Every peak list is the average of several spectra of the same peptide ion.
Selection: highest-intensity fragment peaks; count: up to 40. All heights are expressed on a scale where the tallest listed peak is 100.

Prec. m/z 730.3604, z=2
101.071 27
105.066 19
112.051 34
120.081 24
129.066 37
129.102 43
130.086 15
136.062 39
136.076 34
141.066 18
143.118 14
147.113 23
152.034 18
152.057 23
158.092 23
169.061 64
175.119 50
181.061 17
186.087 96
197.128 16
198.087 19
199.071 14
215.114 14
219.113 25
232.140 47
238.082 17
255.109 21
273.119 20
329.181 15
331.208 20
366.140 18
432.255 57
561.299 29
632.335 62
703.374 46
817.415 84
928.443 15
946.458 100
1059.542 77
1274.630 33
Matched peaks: 101.071 immonium Q; 158.092 a2; 169.061 b2-17; 175.119 y1; 186.087 b2; 215.114 y2-17; 232.140 y2; 255.109 b3-18; 273.119 b3; 329.181 internal SQL; 331.208 y3; 432.255 y4; 561.299 y5; 632.335 y6; 703.374 y7; 817.415 y8; 928.443 y9-18; 946.458 y9; 1059.542 y10; 1274.630 y12
Proposed peptide: GQSQLENAAETVGR
Chance of being right: 99%
Chemical formula: C58H98N20O24; Calculated monoisotopic mass: 1458.7063 Da; Explained intensity: 66%; Residues the ladder does not order: G1-Q2

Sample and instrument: Taxon: Escherichia coli. Which fragmentation method? HCD.